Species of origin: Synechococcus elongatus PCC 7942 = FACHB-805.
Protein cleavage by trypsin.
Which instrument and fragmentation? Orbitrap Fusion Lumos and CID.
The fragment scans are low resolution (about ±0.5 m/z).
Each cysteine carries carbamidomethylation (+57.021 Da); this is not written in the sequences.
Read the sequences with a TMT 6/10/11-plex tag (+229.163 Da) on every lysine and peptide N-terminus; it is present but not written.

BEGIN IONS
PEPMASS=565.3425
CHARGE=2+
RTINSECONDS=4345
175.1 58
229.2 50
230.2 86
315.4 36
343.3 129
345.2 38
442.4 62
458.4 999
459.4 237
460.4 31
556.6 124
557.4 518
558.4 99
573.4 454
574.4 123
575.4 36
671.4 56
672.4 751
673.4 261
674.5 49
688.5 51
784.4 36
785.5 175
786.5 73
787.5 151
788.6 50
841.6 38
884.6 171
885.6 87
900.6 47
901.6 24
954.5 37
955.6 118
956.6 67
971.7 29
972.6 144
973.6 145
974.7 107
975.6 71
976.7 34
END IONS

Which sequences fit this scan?
LVDDLVAR
Reliability: firm, 99%

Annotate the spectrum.
* 175.1 = y1
* 229.2 = y2-NH3
* 315.4 = a1
* 343.3 = b1
* 345.2 = y3
* 442.4 = b2
* 458.4 = y4
* 459.4 = y4 isotope
* 556.6 = parent-H2O++
* 557.4 = b3
* 558.4 = b3 isotope
* 573.4 = y5
* 574.4 = y5 isotope
* 671.4 = y6-NH3
* 672.4 = b4
* 673.4 = b4 isotope
* 688.5 = y6
* 785.5 = b5
* 786.5 = b5 isotope
* 787.5 = y7
* 788.6 = y7 isotope
* 884.6 = b6
* 885.6 = b6 isotope
* 955.6 = b7
* 956.6 = b7 isotope

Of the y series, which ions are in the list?
y1, y3, y4, y5, y6 and y7.